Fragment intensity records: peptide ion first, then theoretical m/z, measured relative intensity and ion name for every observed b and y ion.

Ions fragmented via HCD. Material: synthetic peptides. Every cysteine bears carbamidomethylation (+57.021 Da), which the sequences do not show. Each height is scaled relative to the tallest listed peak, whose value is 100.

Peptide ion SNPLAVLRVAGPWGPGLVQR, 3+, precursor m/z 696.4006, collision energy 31
- 175.119 (10) "y1",
- 202.082 (20) "b2",
- 299.135 (6) "b3",
- 303.178 (1) "y2",
- 335.206 (14) "y6²⁺",
- 363.716 (3) "y7²⁺",
- 402.246 (4) "y3",
- 412.219 (4) "b4",
- 483.256 (3) "b5",
- 505.283 (6) "y9²⁺",
- 533.793 (4) "y10²⁺",
- 572.352 (6) "y5",
- 669.404 (22) "y6",
- 696.897 (21) "y13²⁺",
- 726.426 (22) "y7",
- 753.439 (26) "y14²⁺",
- 802.973 (44) "y15²⁺",
- 838.491 (100) "y16²⁺",
- 895.033 (36) "y17²⁺",
- 912.505 (7) "y8",
- 943.560 (53) "y18²⁺",
- 950.578 (1) "b9",
- 1009.558 (3) "y9",
- 1021.615 (3) "b10",
- 1066.579 (6) "y10",
- 1078.637 (5) "b11",
- 1137.616 (1) "y11"

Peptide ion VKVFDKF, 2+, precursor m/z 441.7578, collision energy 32
- 166.086 (88) "y1",
- 228.171 (67) "b2",
- 294.181 (93) "y2",
- 327.239 (29) "b3",
- 392.224 (39) "y6²⁺",
- 409.208 (87) "y3",
- 556.277 (90) "y4",
- 589.334 (20) "b5",
- 655.345 (100) "y5",
- 783.440 (38) "y6"

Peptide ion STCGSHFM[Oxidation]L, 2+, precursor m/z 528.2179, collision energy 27
- 132.102 (7) "y1",
- 189.087 (43) "b2",
- 279.137 (8) "y2",
- 349.118 (3) "b3",
- 389.153 (2) "b7²⁺",
- 406.139 (2) "b4",
- 426.206 (5) "y3",
- 434.178 (51) "y7²⁺",
- 462.671 (11) "b8²⁺",
- 484.702 (19) "y8²⁺",
- 563.265 (7) "y4",
- 630.230 (4) "b6",
- 650.297 (6) "y5",
- 707.318 (50) "y6",
- 777.298 (5) "b7",
- 867.349 (100) "y7",
- 924.334 (7) "b8",
- 968.396 (2) "y8"

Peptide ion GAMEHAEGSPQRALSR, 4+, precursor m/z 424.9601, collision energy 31
- 129.066 (15) "b2",
- 175.119 (5) "y1",
- 276.500 (2) "y7³⁺",
- 414.246 (16) "y7²⁺",
- 436.897 (91) "y12³⁺",
- 446.272 (4) "y4",
- 457.762 (4) "y8²⁺",
- 479.911 (17) "y13³⁺",
- 486.273 (39) "y9²⁺",
- 523.591 (55) "y14³⁺",
- 547.271 (4) "y15³⁺",
- 550.794 (45) "y10²⁺",
- 586.313 (100) "y11²⁺",
- 654.842 (32) "y12²⁺",
- 719.363 (11) "y13²⁺"

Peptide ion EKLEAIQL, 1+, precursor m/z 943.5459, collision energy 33
- 258.145 (51) "b2",
- 260.160 (44) "y2",
- 371.229 (78) "b3",
- 373.245 (9) "y3",
- 500.271 (60) "b4",
- 571.309 (89) "b5",
- 573.324 (11) "y5",
- 684.393 (100) "b6",
- 686.408 (8) "y6",
- 812.451 (39) "b7"

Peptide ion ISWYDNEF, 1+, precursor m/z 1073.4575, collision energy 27
- 166.086 (6) "y1",
- 201.123 (13) "b2",
- 295.129 (11) "y2",
- 387.203 (79) "b3",
- 409.172 (23) "y3",
- 524.199 (17) "y4",
- 550.266 (32) "b4",
- 665.293 (64) "b5",
- 687.262 (57) "y5",
- 779.336 (26) "b6",
- 873.341 (70) "y6",
- 908.378 (100) "b7"